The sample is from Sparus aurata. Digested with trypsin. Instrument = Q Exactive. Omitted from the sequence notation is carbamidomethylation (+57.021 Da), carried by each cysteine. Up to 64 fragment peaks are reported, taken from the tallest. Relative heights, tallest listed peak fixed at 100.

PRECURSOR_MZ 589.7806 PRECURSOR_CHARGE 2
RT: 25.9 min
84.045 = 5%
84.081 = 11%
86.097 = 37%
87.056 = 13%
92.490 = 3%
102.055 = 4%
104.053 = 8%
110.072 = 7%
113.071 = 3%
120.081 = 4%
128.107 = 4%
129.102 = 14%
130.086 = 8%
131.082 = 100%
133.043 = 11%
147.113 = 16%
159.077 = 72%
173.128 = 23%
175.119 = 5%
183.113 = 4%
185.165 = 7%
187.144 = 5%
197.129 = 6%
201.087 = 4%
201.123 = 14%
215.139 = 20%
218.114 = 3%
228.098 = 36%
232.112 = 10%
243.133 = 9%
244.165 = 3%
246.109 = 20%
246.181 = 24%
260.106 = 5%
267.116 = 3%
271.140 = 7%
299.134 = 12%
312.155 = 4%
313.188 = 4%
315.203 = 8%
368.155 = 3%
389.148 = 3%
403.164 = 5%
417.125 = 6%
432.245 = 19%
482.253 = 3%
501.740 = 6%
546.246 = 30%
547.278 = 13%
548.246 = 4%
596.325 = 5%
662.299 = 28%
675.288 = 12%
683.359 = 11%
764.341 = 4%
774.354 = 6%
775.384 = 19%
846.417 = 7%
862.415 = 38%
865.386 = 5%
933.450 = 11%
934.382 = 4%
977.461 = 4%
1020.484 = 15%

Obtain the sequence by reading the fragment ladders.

Precursor record: m/z 589.7806 | charge 2+ | neutral mass 1177.547 Da.

Series: y; read from: C-terminus; start: water plus a proton (19.018):
y1 147.113: +128.095 = K
y2 246.181: +99.068 = V
y(n) 432.245: +186.064 = possibly W, or A + D, or E + G
y(n) 662.299: +230.054 = perhaps D + D
y(n) 775.384: +113.085 = L/I
y(n) 862.415: +87.031 = S
y(n) 933.450: +71.035 = A
y(n) 1020.484: +87.034 = S
Difference between MH+ and the last y ion: 158.07 = possibly A + S, or G + T

From the N-terminus, the b series, with one proton (1.007) as its origin:
b2 159.077: +158.070 = possibly A + S, or G + T
b3 246.109: +87.032 = S

So far the sequence reads [158.070]SASL[230.054][186.064]VK, with masses in place of the unread parts. I and L are not distinguished.

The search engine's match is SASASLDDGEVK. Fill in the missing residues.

158.070 = SA (calculated 158.069)
230.054 = DD (calculated 230.054)
186.064 = GE (calculated 186.064)
Its calculated mass is 1177.546 Da, and the precursor gives 1177.547.

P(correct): 0.99
Annotation: 84.045 [immonium E-H2O]; 84.081 [immonium K-NH3]; 86.097 [immonium L/I]; 102.055 [immonium E]; 129.102 [y(1)-H2O+]; 130.086 [y(1)-NH3+]; 131.082 [a(2)+]; 147.113 [y(1)+]; 159.077 [b(2)+]; 173.128 [int SL-CO]; 183.113 [int SL-H2O]; 201.123 [int SL]; 218.114 [a(3)+]; 228.098 [b(3)-H2O+]; 246.109 [b(3)+]; 246.181 [y(2)+]; 299.134 [b(4)-H2O+]; 417.125 [int DDGE]; 432.245 [y(4)+]; 501.740 [y(10)-H2O++]; 662.299 [y(6)+]; 775.384 [y(7)+]; 862.415 [y(8)+]; 933.450 [y(9)+]; 1020.484 [y(10)+]
Another precursor seems to contribute: LECVEPNCR [z=2] - 175.119 [y(1)+]; 243.133 [b(2)+]; 403.164 [b(3)+]; 546.246 [y(4)+]; 675.288 [y(5)+]; 774.354 [y(6)+]; 934.382 [y(7)+]